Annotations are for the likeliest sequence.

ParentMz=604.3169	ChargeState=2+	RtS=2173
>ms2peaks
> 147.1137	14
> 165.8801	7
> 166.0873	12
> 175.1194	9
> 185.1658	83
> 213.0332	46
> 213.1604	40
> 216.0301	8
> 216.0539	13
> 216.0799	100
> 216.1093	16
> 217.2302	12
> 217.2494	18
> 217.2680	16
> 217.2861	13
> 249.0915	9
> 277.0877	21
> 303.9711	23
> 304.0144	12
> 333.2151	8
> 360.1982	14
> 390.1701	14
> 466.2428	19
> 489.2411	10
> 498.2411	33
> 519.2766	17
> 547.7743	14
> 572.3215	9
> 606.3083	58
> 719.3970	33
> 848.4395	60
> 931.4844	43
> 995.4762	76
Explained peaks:
- y1, 147.11
- a2, 185.17
- b2, 213.16
- int. M[Oxidation]E-28, 249.09
- int. M[Oxidation]E, 277.09
- y3, 333.22
- b3, 360.20
- int. M[Oxidation]EL, 390.17
- y9-64(2+), 466.24
- b4, 489.24
- y9(2+), 498.24
- y5, 519.28
- y10(2+), 547.77
- precursor-64(2+), 572.32
- y6, 606.31
- y7, 719.40
- y8, 848.44
- y9, 995.48
Peptide candidates: {"LVM[Oxidation]ELSGESVK": "very high"}
Calculated monoisotopic mass: 1206.6166 Da | Precursor mass error: +2.2 ppm | Explained intensity: 60% | Backbone bonds with an ion: 8 of 10 | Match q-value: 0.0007 | From protein: NADH dehydrogenase [ubiquinone] iron-sulfur protein 2, mitochondrial (ndufs2, F1Q4N4) | Residues: 98-108 | Species: Danio rerio | Order taken from the database: G7-E8, S9-V10

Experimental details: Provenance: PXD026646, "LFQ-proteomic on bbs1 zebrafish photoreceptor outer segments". The specimen is from Danio rerio. Outer segments isolated from dissected retinae, sucrose gradient enrichment, iST kit digestion (trypsin), iRT spike-in; nanoLC C18 (M-Class) on Q Exactive HF-X, DDA top20 HCD, label-free quantification. The sample: material: photoreceptor outer segments (retina); genotype: wild type sibling; time: adult, 5 months; extract: sucrose gradient enriched outer segments. Proteolytic enzyme: trypsin. For these spectra the fragmentation method was HCD.